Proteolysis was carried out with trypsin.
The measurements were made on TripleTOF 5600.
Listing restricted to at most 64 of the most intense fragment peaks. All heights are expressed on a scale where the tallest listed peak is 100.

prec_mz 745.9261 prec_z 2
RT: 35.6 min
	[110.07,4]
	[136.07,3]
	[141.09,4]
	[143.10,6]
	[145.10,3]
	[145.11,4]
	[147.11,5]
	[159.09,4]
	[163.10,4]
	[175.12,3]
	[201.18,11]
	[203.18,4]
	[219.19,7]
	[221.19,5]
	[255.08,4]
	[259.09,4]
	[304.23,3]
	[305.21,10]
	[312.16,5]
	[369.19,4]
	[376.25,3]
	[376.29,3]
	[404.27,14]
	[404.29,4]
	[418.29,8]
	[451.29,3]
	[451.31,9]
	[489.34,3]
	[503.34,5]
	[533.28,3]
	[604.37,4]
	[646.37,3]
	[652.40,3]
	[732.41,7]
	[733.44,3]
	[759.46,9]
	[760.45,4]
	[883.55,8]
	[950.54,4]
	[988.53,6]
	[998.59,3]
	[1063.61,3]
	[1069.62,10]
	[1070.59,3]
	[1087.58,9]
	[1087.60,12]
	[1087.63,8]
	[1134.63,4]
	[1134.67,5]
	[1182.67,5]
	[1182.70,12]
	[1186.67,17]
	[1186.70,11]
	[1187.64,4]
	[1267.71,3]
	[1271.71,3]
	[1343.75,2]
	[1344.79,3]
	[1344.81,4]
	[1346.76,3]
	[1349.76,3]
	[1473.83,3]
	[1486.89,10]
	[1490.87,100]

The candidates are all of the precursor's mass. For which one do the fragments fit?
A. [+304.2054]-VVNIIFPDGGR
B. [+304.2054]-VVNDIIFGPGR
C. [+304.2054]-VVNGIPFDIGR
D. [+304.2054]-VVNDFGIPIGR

[+304.2054]-VVNDIIFGPGR, candidate B.

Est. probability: 0.99
Fragment ions: 175.12 -> y1, 305.21 -> whole tag, 312.16 -> y3-NH3, 369.19 -> y4-NH3, 376.29 -> a1, 404.27 -> b1, 503.34 -> b2, 533.28 -> y5, 646.37 -> y6, 732.41 -> b4, 759.46 -> y7, 988.53 -> y9, 1087.58 -> y10, 1087.63 -> b7-H2O, 1490.87 -> prec